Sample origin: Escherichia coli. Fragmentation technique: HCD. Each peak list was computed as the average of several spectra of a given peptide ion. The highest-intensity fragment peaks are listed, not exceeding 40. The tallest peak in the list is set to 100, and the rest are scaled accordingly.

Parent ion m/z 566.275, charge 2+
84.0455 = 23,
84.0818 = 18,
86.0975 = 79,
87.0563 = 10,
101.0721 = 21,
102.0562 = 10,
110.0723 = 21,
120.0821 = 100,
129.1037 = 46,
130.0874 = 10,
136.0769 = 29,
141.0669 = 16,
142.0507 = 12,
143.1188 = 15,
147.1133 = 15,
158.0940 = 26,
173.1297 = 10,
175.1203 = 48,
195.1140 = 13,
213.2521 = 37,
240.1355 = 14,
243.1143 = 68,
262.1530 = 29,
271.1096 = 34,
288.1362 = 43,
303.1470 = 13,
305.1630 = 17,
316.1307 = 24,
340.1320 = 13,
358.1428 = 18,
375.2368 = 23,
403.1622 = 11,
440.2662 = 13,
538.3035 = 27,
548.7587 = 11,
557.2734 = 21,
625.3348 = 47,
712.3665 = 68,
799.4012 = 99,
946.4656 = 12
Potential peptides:
1. (+57.02)-QFSSSYLSR | 99%
Modified residues: carbamidomethylation on the N-terminus | Elemental formula: C49H74N14O17 | Theoretical neutral mass: 1130.5356 Da | Explained intensity: 60% | Cleavages seen: 8 of 8
Ions assigned:
  120.0821 imm. F
  799.4012 y7
  86.0975 imm. L/I
  712.3665 y6
  175.1203 y1
  625.3348 y5
  262.1530 y2
  136.0769 imm. Y
  538.3035 y4
  158.0940 a1
  316.1307 b2-17
  84.0455 imm. Q-17
  375.2368 y3
  101.0721 imm. Q
  557.2734 precursor-18^2+
  305.1630 a2
  946.4656 y8
  403.1622 b3-17